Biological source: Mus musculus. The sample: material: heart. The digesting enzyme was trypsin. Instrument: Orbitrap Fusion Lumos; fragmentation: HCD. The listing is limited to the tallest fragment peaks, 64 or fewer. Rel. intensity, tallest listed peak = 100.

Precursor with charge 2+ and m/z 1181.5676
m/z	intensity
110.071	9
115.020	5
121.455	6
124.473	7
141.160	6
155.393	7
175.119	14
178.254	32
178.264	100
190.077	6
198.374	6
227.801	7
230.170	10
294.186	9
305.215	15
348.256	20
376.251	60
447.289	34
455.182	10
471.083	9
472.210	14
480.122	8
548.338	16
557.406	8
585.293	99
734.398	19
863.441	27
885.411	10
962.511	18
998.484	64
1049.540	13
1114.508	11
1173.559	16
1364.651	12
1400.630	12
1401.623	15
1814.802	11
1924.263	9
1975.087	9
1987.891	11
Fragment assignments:
175.119 → y1+
472.210 → y3+
585.293 → y4+
885.411 → y8+
998.484 → y9+
1400.630 → y13+
1814.802 → y17+
376.251 → b1+
447.289 → b2+
548.338 → b3+
734.398 → b5+
863.441 → b6+
962.511 → b7+
1049.540 → b8+
1364.651 → b11+
455.182 → y3-NH3+
348.256 → a1+
110.071 → imm. H
305.215 → whole tag
1401.623 → y13+ M+1
Proposed peptide: (tmtpro)-AATGEEVSAEDLGGADLHC(cam)R, 99%
Modified residues: a TMTpro tag on the N-terminus and carbamidomethylation on C19; Elemental formula: C90[13C]7H157N27[15N]2O37S; Precursor mass error: +0.6 ppm; Explained intensity: 64%; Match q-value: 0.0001